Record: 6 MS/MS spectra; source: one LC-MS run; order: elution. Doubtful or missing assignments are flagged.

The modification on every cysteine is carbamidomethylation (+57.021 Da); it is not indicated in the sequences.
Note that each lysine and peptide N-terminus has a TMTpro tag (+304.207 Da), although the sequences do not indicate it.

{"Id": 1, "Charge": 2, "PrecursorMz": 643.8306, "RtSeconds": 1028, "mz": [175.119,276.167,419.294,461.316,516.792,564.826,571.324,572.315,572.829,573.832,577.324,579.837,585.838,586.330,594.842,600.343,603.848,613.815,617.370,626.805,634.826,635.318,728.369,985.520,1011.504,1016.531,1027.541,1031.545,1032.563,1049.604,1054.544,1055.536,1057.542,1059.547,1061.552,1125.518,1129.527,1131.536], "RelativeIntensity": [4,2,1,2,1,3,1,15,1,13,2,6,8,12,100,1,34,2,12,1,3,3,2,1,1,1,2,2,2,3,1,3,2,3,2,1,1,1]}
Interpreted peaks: 175.119 is y1+ +R | 276.167 is y2+ +T | 572.315 is y5+ +PAQ | 461.316 is b1+ +R | 1011.504 is b6+ | 728.369 is y7-H3PO4+ | 617.370 is b3-H3PO4+ | 594.842 is precursor-H3PO4++ | 634.826 is precursor-H2O++ | 635.318 is precursor-NH3++
Suggested sequence: RSS(+79.97)PAQTR
Match confidence: good
Runners-up: RS(+79.97)SPAQTR - speculative
PTMs: phosphorylation on S3
Chemical formula: C43[13C]7H89N16[15N]2O19P
Intensity explained: 56%
Observed mass: 1285.647 Da
Order not fixed by the main ion series: S2-S3, P4-Q6

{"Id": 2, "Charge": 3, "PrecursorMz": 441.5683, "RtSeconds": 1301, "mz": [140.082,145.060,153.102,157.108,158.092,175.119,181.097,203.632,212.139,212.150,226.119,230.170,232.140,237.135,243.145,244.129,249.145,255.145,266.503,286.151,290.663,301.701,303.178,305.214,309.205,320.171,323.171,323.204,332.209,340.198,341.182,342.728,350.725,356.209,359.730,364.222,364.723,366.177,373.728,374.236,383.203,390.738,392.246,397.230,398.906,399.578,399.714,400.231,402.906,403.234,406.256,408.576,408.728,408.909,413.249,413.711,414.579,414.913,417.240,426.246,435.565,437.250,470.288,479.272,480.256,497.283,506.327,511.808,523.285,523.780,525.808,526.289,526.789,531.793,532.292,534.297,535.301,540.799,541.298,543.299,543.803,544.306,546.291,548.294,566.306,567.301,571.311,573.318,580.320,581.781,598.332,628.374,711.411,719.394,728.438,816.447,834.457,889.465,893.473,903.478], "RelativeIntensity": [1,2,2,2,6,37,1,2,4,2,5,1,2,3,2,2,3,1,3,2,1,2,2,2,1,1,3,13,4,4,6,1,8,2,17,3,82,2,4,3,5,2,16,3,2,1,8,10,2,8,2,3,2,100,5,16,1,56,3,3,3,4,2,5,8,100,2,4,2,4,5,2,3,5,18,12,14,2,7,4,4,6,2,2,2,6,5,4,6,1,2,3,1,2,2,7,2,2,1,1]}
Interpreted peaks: 175.119 is y1+ +R | 303.178 is y2+ +Q | 400.231 is y3+ +P | 497.283 is y4+ +P | 249.145 is y4++ | 392.246 is b1+ +S | 323.204 is b3++ +PR | 413.711 is b4++ +T(+79.97) | 157.108 is y1-H2O+ | 158.092 is y1-NH3+ | 286.151 is y2-NH3+ | 383.203 is y3-NH3+ | 479.272 is y4-H2O+ | 480.256 is y4-NH3+ | 580.320 is y5-H3PO4+ | 290.663 is y5-H3PO4++ | 417.240 is y7-H3PO4++ | 628.374 is b3-NH3+ | 728.438 is b4-H3PO4+ | 364.723 is b4-H3PO4++ | 413.249 is b5-H3PO4++ | 525.808 is b7-H3PO4++ | 408.909 is precursor-H3PO4+++ | 435.565 is precursor-H2O+++ | 226.119 is int. PQ | 323.171 is int. PPQ | 305.214 is tag ion
Suggested sequence: SPRT(+79.97)PPQR
Match confidence: firm
Runners-up: none found
PTMs: phosphorylation on T4
Chemical formula: C47[13C]7H93N16[15N]2O18P
Intensity explained: 58%
Observed mass: 1321.683 Da
Order not fixed by the main ion series: P2-R3

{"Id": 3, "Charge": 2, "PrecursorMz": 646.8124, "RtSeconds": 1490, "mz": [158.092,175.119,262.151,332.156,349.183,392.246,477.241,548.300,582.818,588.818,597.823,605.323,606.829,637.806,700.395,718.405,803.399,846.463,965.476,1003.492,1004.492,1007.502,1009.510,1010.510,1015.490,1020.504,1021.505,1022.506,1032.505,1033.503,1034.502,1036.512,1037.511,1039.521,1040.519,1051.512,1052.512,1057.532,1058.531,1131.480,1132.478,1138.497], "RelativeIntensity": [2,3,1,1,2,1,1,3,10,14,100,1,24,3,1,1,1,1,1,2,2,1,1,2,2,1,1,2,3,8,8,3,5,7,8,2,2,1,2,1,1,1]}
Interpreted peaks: 175.119 is y1+ +R | 262.151 is y2+ +S | 349.183 is y3+ +S | 477.241 is y4+ +Q | 392.246 is b1+ +S | 158.092 is y1-NH3+ | 332.156 is y3-NH3+ | 803.399 is y8-H3PO4+ | 548.300 is b3-H3PO4+ | 605.323 is b4-H3PO4+ | 718.405 is b5-H3PO4+ | 846.463 is b6-H3PO4+ | 597.823 is precursor-H3PO4++ | 637.806 is precursor-H2O++
Suggested sequence: SSS(+79.97)GLQSSR
Match confidence: tentative
Runners-up: SS(+79.97)SGLQSSR - tentative
Observed mass: 1291.610 Da

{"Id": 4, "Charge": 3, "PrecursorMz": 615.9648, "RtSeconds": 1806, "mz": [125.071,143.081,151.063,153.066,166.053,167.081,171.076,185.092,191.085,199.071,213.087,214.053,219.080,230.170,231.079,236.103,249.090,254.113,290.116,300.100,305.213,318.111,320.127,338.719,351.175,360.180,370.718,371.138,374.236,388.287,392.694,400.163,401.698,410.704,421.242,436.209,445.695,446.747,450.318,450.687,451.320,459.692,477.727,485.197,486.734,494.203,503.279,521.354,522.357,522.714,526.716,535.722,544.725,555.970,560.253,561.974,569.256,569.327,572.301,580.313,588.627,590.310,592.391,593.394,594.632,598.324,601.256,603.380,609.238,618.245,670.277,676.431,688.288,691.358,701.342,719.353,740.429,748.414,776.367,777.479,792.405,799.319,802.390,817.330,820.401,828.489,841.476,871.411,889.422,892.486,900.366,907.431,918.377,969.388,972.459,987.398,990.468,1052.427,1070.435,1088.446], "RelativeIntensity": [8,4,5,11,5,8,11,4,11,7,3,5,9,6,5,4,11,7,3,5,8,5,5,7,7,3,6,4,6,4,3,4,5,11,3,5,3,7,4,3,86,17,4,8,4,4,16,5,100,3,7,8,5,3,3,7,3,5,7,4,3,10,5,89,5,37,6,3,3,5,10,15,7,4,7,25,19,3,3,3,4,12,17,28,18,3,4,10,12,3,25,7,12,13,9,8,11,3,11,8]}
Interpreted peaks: 451.320 is y1+ +K | 522.357 is y2+ +A | 593.394 is y3+ +A | 740.429 is y4+ +M(+15.99) | 370.718 is y4++ | 841.476 is y5+ +T | 421.242 is y5++ | 601.256 is b2+ +S(+79.97)E | 688.288 is b3+ +S | 817.330 is b4+ +E | 918.377 is b5+ +T | 676.431 is y4-CH4SO+ | 338.719 is y4-CH4SO++ | 777.479 is y5-CH4SO+ | 503.279 is b2-H3PO4+ | 590.310 is b3-H3PO4+ | 670.277 is b3-H2O+ | 719.353 is b4-H3PO4+ | 799.319 is b4-H2O+ | 820.401 is b5-H3PO4+ | 900.366 is b5-H2O+ | 907.431 is b6-H3PO4+ | 987.398 is b6-H2O+ | 1088.446 is b7-H2O+ | 594.632 is precursor-CH4SO+++ | 143.081 is int. AA | 191.085 is int. M(+15.99)A-CO | 219.080 is int. M(+15.99)A | 231.079 is int. TM(+15.99)-H2O | 249.090 is int. TM(+15.99) | 290.116 is int. M(+15.99)AA | 320.127 is int. TM(+15.99)A | 305.213 is tag ion
Suggested sequence: S(+79.97)ESETSTM(+15.99)AAK
Match confidence: firm
Runners-up: none found
PTMs: phosphorylation on S1 and oxidation on M8
Chemical formula: C60[13C]14H127N14[15N]4O31PS
Intensity explained: 58%
Observed mass: 1844.873 Da
Order not fixed by the main ion series: S1-E2

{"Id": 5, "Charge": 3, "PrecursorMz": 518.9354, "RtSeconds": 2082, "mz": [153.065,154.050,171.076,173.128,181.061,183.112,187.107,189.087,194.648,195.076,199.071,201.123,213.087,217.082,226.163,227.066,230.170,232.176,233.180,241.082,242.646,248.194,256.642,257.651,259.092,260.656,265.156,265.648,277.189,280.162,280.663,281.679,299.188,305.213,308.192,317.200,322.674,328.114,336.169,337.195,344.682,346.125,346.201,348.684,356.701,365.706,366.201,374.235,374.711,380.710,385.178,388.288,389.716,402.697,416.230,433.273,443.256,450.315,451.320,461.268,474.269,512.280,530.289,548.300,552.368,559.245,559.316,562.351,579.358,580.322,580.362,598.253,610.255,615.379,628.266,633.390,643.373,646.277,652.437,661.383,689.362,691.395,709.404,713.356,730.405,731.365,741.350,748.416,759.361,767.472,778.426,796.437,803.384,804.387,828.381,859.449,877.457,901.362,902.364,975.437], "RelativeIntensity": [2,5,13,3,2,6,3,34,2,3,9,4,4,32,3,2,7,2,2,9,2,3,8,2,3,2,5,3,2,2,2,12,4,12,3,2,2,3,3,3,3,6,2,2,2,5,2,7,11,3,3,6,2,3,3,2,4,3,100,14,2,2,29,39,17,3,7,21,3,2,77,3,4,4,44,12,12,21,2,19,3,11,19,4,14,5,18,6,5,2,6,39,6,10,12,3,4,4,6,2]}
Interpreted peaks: 451.320 is y1+ +K | 226.163 is y1++ | 580.362 is y2+ +E | 709.404 is y3+ +E | 796.437 is y4+ +S | 559.245 is b2+ +S(+79.97)S | 646.277 is b3+ +S | 759.361 is b4+ +I | 975.437 is b6+ +SE | 562.351 is y2-H2O+ | 281.679 is y2-H2O++ | 691.395 is y3-H2O+ | 346.201 is y3-H2O++ | 778.426 is y4-H2O+ | 389.716 is y4-H2O++ | 461.268 is b2-H3PO4+ | 548.300 is b3-H3PO4+ | 628.266 is b3-H2O+ | 661.383 is b4-H3PO4+ | 741.350 is b4-H2O+ | 748.416 is b5-H3PO4+ | 828.381 is b5-H2O+ | 877.457 is b6-H3PO4+ | 731.365 is a4+ | 173.128 is int. SI-CO | 183.112 is int. SI-H2O | 189.087 is int. SE-CO | 199.071 is int. SE-H2O | 201.123 is int. SI | 217.082 is int. SE | 241.082 is int. EE-H2O | 259.092 is int. EE | 328.114 is int. SEE-H2O | 346.125 is int. SEE | 305.213 is tag ion
Suggested sequence: S(+79.97)SSISEEK
Match confidence: fair
Runners-up: SS(+79.97)SISEEK - speculative
Observed mass: 1553.784 Da

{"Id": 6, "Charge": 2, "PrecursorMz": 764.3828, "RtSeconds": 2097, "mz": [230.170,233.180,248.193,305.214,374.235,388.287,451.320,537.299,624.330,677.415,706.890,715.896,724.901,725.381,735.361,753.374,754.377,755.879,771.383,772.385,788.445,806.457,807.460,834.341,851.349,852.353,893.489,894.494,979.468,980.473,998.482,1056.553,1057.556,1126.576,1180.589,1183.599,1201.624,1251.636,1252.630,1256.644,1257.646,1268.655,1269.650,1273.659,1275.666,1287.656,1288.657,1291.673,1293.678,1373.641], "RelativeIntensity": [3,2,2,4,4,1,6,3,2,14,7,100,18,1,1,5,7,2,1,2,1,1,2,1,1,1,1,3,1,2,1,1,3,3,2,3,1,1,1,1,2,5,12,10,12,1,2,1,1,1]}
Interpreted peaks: 451.320 is y1+ +K | 677.415 is y3+ +PE | 806.457 is y4+ +E | 893.489 is y5+ +S | 1056.553 is y6+ +Y | 851.349 is b4+ | 788.445 is y4-H2O+ | 537.299 is b2-H3PO4+ | 624.330 is b3-H3PO4+ | 753.374 is b4-H3PO4+ | 979.468 is b6-H3PO4+ | 305.214 is tag ion | 852.353 is b4+ 13C
Suggested sequence: S(+79.97)YSEPEK
Match confidence: good
Runners-up: none found
PTMs: phosphorylation on S1
Chemical formula: C52[13C]14H105N10[15N]4O24P
Intensity explained: 15%
Observed mass: 1526.751 Da
Order not fixed by the main ion series: P5-E6

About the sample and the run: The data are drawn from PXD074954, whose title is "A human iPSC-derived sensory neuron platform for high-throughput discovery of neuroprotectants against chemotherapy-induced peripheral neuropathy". The sample material stems from Homo sapiens. Conditions of this sample: run type: fraction series; extract: Fe-NTA phosphopeptide enrichment; fraction: 21. Enzyme: trypsin. The mass spectrometer used was Orbitrap Ascend, with HCD as the fragmentation method.